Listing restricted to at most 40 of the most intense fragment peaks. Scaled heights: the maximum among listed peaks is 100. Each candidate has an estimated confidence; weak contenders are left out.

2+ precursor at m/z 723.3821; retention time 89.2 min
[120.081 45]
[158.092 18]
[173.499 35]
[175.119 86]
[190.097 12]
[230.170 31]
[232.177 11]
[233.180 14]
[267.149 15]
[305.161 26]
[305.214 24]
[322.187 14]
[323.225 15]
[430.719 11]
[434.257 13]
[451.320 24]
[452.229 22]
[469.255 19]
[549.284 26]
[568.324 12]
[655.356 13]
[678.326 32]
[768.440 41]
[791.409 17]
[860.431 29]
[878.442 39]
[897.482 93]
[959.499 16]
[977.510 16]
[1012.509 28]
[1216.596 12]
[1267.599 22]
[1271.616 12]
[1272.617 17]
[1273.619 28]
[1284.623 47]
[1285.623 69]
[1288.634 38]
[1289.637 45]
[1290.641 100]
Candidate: (tmtpro)-EDELSVFFR
Conf.: almost certain
Elemental formula: C60[13C]7H101N13[15N]2O20; Calculated monoisotopic mass: 1444.7523 Da; Precursor mass error: -1.8 ppm; Share of listed intensity explained: 53%; Bond coverage: 8 of 8; Source protein: Ubiquitin carboxyl-terminal hydrolase MINDY-1 (Mindy1, Q5BJQ2); Protein positions: 322-330; Neutral mass: 1444.750 Da
Peak identities:
[120.081 45] = imm. F
[158.092 18] = y1-NH3
[173.499 35] = ?
[175.119 86] = y1
[190.097 12] = ?
[230.170 31] = ?
[232.177 11] = ?
[233.180 14] = ?
[267.149 15] = ?
[305.161 26] = y2-NH3
[305.214 24] = whole tag
[322.187 14] = y2
[323.225 15] = ?
[430.719 11] = ?
[434.257 13] = b1
[451.320 24] = ?
[452.229 22] = y3-NH3
[469.255 19] = y3
[549.284 26] = b2
[568.324 12] = y4
[655.356 13] = y5
[678.326 32] = b3
[768.440 41] = y6
[791.409 17] = b4
[860.431 29] = b5-H2O
[878.442 39] = b5
[897.482 93] = y7
[959.499 16] = b6-H2O
[977.510 16] = b6
[1012.509 28] = y8
[1216.596 12] = ?
[1267.599 22] = ?
[1271.616 12] = ?
[1272.617 17] = ?
[1273.619 28] = ?
[1284.623 47] = ?
[1285.623 69] = ?
[1288.634 38] = ?
[1289.637 45] = ?
[1290.641 100] = ?

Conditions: Sampled organism(s): Rattus norvegicus. Sample details: material: whole brain. The proteins were cleaved with trypsin. Fragment spectra were generated by HCD and measured on Orbitrap Fusion.